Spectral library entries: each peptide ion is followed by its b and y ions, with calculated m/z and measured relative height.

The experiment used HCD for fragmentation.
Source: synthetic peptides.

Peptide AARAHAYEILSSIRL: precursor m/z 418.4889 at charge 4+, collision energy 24
132.1019,4.8 <y1>
143.0815,0.6 <b2>
244.6632,1.5 <y4++>
254.1430,1.7 <b5++>
288.1792,2.1 <y5++>
288.2030,3.0 <y2>
289.6615,2.7 <b6++>
371.1932,7.7 <b7++>
395.2121,2.3 <b11+++>
401.2871,10.3 <y3>
435.7145,100.0 <b8++>
488.3191,23.1 <y4>
492.2565,55.5 <b9++>
507.2786,2.7 <b5>
548.7985,3.6 <b10++>
575.3511,55.6 <y5>
578.3157,3.4 <b6>
688.4352,2.6 <y6>
870.4217,11.0 <b8>
983.5057,1.6 <b9>

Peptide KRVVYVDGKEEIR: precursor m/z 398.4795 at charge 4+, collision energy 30
175.1190,21.4 <y1>
242.1737,5.2 <b4++>
288.2030,40.1 <y2>
323.7054,6.4 <b5++>
337.6952,10.1 <y5++>
366.2060,81.5 <y6++>
370.1926,3.7 <y9+++>
373.2396,3.7 <b6++>
384.2718,4.1 <b3>
417.2456,30.9 <y3>
423.7194,100.0 <y7++>
430.7531,14.1 <b7++>
473.2536,55.7 <y8++>
483.3402,11.1 <b4>
488.2719,11.6 <y12+++>
546.2882,76.3 <y4>
554.7853,33.8 <y9++>
604.3195,2.5 <y10++>
646.4035,11.8 <b5>
731.4046,14.4 <y6>
745.4719,3.0 <b6>
846.4316,17.8 <y7>
945.5000,2.5 <y8>

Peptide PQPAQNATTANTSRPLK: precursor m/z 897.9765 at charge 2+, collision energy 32
226.1186,27.0 <b2>
357.2496,3.3 <y3>
394.2085,3.2 <b4>
522.2671,4.0 <b5>
600.3828,1.2 <y5>
636.3100,0.8 <b6>
701.3759,4.1 <y13++>
707.3471,0.9 <b7>
736.8944,1.5 <y14++>
785.4208,100.0 <y15++>
815.4734,3.2 <y7>
824.9237,1.4 <b16++>
849.4501,4.6 <y16++>
886.5105,3.7 <y8>
987.5582,5.6 <y9>
1088.6058,8.9 <y10>
1159.6429,6.4 <y11>
1273.6859,9.5 <y12>
1401.7445,3.0 <y13>
1569.8344,13.9 <y15>

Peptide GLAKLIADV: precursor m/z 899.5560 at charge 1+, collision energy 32
171.1128,8.6 <b2>
233.1132,1.8 <y2>
242.1499,11.4 <b3>
304.1503,1.8 <y3>
370.2449,23.9 <b4>
483.3289,100.0 <b5>
596.4130,56.6 <b6>
658.4134,11.2 <y6>
667.4501,27.0 <b7>
729.4505,5.8 <y7>
782.4771,18.9 <b8>

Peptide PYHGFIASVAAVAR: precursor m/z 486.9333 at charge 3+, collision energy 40
175.1190,26.5 <y1>
246.1561,7.0 <y2>
261.1234,2.2 <b2>
301.6397,1.5 <b5++>
345.2245,11.2 <y3>
398.1823,5.8 <b3>
416.2616,22.0 <y4>
455.2037,2.2 <b4>
487.2987,100.0 <y5>
586.3671,7.8 <y6>
602.2722,15.9 <b5>
673.3992,7.0 <y7>
715.3562,6.5 <b6>
744.4363,4.1 <y8>
786.3933,3.2 <b7>
873.4254,3.5 <b8>

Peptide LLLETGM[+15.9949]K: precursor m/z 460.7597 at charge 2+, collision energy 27
147.1128,2.5 <y1>
227.1754,46.0 <b2>
294.1482,1.5 <y2>
340.2595,3.0 <b3>
347.6756,5.1 <y6++>
351.1697,4.9 <y3>
404.2177,3.3 <y7++>
452.2173,18.2 <y4>
469.3021,0.7 <b4>
570.3497,0.5 <b5>
581.2599,25.2 <y5>
694.3440,100.0 <y6>
807.4280,18.2 <y7>